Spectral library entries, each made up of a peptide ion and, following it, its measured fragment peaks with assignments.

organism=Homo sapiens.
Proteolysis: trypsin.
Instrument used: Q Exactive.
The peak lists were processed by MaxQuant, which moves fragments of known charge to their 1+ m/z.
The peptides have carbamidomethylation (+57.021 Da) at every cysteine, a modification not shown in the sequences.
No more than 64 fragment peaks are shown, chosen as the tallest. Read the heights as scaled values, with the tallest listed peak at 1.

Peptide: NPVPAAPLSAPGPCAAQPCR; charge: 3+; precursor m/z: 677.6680
<peaks>
- 147.112   0.05
- 155.081   0.05 <internal-PG>
- 169.097   0.05 <internal-PA>
- 175.119   0.11 <y_1>
- 183.149   0.02 <internal-PL-CO>
- 185.092   0.02
- 187.107   0.05
- 195.076   0.03 <b_2-NH3>
- 211.144   0.02 <internal-PL>
- 212.102   0.07 <b_2>
- 229.118   0.02
- 240.134   0.07 <internal-PAA>
- 252.133   0.05 <internal-PGP>
- 258.090   0.03 <internal-PC>
- 269.159   0.02
- 272.175   0.04
- 280.166   0.04 <internal-PLS-H2O>
- 294.146   0.10 <b_3-NH3>
- 298.176   0.02 <internal-PLS>
- 304.161   0.23
- 311.172   0.19 <b_3>
- 315.111   0.02 <internal-GPC>
- 315.165   0.06
- 329.127   0.02 <internal-PCA>
- 337.186   0.02 <internal-PAAP>
- 351.201   0.03
- 385.146   0.03
- 390.166   0.02
- 412.164   0.02 <internal-PGPC>
- 415.176   0.02 <y_3-NH3>
- 415.228   0.02
- 432.201   0.21 <y_3>
- 450.269   0.05 <internal-PAAPL>
- 533.273   0.02 <b_6-NH3>
- 547.246   0.07
- 550.299   0.17 <b_6>
- 560.260   0.07 <y_4>
- 608.338   0.02
- 618.285   0.21
- 631.299   0.11 <y_5>
- 679.381   0.02
- 682.299   0.02
- 700.377   0.02
- 702.333   0.20 <y_6>
- 739.253   0.05
- 760.434   0.02 <b_8>
- 764.376   0.03
- 778.310   0.31
- 829.462   0.05 <b_9-H2O>
- 862.367   0.13 <y_7>
- 879.367   0.02
- 906.332   0.02
- 918.506   0.06 <b_10>
- 937.543   0.02
- 959.417   0.54 <y_8>
- 976.517   0.02
- 992.414   0.02
- 994.417   0.02
- 1016.440   0.28 <y_9>
- 1053.525   0.11
- 1053.532   0.03
- 1113.491   1.00 <y_10>
- 1151.471   0.02
- 1152.460   0.03
</peaks>
Certainty: very high